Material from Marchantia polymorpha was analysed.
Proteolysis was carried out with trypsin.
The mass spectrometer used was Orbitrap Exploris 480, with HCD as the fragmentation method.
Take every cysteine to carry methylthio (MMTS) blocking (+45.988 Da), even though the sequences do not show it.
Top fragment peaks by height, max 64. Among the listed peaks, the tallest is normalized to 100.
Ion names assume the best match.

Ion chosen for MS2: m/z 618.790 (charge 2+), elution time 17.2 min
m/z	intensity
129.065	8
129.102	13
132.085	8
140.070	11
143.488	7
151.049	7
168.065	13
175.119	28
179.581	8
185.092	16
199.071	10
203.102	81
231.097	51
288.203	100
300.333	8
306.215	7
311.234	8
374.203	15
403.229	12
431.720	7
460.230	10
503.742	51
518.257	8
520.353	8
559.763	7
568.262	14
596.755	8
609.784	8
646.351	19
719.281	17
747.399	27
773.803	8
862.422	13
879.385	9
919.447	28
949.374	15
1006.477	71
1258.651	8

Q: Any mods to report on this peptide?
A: No.

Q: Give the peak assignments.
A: y1 +R = 175.119, y2 +L = 288.203, y3 +D = 403.229, y4 +D = 518.257, y5 +K = 646.351, y6 +T = 747.399, y6(2+) = 374.203, y7 +D = 862.422, y7(2+) = 431.720, y8 +G = 919.447, y8(2+) = 460.230, y9 +S = 1006.477, y9(2+) = 503.742, y10(2+) +E = 568.262, b2 +TE = 231.097, b9 = 949.374, a2 = 203.102, precursor-18(2+) = 609.784

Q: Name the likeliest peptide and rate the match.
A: TESGDTKDDLR (prob. 0.99)

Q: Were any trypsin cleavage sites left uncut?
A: 1 altogether: after K7.

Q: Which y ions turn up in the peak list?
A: y1, y2, y3, y4, y5, y6, y7, y8, y9 and y10.

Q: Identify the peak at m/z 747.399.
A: The signal at m/z 747.399 is annotated y6: the last 6 residues (TKDDLR), charge 1+.